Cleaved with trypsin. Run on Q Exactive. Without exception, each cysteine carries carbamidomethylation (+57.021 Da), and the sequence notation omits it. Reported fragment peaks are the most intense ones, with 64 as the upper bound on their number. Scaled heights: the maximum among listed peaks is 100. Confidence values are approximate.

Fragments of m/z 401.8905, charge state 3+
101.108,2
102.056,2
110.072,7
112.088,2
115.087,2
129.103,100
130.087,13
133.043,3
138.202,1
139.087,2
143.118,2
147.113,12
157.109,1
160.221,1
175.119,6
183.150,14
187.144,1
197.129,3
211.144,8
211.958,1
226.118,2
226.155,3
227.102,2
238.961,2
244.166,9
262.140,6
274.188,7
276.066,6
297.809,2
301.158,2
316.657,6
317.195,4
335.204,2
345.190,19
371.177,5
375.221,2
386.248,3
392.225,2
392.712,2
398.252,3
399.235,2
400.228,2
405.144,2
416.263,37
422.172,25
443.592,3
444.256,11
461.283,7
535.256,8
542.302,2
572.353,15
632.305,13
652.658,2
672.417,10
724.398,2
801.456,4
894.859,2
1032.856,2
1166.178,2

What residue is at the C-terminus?
Lysine (K)

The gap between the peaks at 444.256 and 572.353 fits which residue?
Between the peaks lies a gap of 128.097, matching lysine (K), for which the residue mass is 128.095.

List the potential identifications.
RTSVKPICDK
Assignment confidence: 99%

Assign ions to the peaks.
147.113 = y_1; 262.140 = y_2; 422.172 = y_3; 535.256 = y_4; 632.305 = y_5; 316.657 = y_5^2; 345.190 = b_3; 444.256 = b_4; 572.353 = b_5; 335.204 = b_6^2; 129.103 = y_1-18; 130.087 = y_1-17; 405.144 = y_3-17; 317.195 = a_3; 416.263 = a_4; 371.177 = int. PIC; 101.108 = K immonium; 112.088 = R-17 immonium; 133.043 = C(cam) immonium

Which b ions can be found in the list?
b3, b4, b5 and b6.

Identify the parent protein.
Large ribosomal subunit protein bL36 (rpmJ, A0AAE6M872, Treponema phagedenis), residues 4 to 13 (not unique: other genes encoding it, 3).